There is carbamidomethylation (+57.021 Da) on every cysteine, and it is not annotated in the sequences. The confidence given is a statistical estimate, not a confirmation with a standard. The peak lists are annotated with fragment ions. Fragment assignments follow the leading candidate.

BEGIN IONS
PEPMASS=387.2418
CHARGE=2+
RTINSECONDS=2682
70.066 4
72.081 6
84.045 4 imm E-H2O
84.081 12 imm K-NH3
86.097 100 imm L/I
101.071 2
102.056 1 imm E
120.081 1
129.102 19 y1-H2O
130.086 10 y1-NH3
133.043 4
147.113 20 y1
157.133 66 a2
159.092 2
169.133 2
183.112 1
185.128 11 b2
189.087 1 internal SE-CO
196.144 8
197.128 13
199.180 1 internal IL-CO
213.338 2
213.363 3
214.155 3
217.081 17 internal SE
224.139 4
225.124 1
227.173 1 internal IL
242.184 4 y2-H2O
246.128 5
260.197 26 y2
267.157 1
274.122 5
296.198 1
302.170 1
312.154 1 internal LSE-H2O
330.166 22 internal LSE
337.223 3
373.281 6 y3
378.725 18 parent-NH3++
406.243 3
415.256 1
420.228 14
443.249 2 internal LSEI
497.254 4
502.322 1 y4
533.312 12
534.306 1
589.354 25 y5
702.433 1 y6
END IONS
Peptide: ALSEILK (prob. 0.99)
Molecular formula: C35H64N8O11; Mass error: -0.5 ppm; Backbone bonds with an ion: 6 of 6; Measured neutral mass: 772.469 Da

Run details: The origin of the sample is Dreissena polymorpha. The sample was digested using trypsin. Instrument of acquisition: Q Exactive.